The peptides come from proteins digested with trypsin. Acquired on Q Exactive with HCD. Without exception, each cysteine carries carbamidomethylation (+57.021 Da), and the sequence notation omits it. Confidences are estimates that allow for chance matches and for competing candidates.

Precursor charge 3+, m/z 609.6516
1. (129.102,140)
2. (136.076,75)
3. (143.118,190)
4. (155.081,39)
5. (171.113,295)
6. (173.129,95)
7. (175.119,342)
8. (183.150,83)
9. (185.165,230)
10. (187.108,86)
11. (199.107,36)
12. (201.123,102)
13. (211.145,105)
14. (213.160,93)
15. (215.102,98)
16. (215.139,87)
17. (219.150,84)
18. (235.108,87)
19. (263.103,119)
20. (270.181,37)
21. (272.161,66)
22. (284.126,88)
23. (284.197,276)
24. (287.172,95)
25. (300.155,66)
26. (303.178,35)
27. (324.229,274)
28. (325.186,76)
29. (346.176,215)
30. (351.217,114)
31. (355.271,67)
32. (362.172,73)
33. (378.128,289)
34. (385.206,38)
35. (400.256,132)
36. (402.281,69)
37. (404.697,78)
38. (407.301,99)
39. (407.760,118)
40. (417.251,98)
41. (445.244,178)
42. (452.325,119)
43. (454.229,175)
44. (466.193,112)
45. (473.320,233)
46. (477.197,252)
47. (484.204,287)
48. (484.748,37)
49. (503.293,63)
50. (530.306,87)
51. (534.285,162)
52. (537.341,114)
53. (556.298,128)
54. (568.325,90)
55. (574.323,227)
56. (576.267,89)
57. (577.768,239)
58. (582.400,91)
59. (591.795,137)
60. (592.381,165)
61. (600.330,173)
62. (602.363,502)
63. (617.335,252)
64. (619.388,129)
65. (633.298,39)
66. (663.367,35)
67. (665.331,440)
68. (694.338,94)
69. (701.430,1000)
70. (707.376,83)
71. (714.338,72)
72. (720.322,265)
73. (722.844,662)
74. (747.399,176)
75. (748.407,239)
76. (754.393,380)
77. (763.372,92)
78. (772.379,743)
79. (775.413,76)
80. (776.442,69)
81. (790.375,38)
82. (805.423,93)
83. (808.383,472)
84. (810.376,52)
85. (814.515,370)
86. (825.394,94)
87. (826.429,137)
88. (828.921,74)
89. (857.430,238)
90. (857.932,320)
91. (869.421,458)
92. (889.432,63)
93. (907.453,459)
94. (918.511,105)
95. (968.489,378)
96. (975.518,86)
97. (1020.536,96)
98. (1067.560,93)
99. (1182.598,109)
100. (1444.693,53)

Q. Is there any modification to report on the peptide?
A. No reportable modification.

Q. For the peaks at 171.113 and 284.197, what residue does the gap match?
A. The separation is 113.084, consistent with leucine or isoleucine (L/I) at residue mass 113.084.

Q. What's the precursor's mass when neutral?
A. 1825.933 Da, the result of (m/z minus 1.00728) times 3.

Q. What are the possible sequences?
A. LGIVDFDVVDHSNLQR
Estimated confidence: high

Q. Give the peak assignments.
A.
y(1): 175.119
y(2): 303.178
y(4): 530.306
y(5): 617.335
y(6): 754.393
y(7): 869.421
y(8): 968.489
y(8)++: 484.748
y(9): 1067.560
y(9)++: 534.285
y(10): 1182.598
y(10)++: 591.795
y(11)++: 665.331
y(12): 1444.693
y(12)++: 722.844
y(13)++: 772.379
y(14)++: 828.921
y(15)++: 857.430
b(2): 171.113
b(3): 284.197
y(12)-NH3++: 714.338
y(13)-H2O++: 763.372
a(2): 143.118
GIV internal: 270.181
VDF internal: 362.172
DFD internal: 378.128
GIVD internal: 385.206
VDFD internal: 477.197
y(15)++ M+1: 857.932

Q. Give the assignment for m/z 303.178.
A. Ion: y(2). m/z: 303.178. Corresponds to the last 2 residues (QR), charge 1+.

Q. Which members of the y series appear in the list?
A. y1, y2, y4, y5, y6, y7, y8, y9, y10, y11, y12, y13, y14 and y15.

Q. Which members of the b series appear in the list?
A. b2 and b3.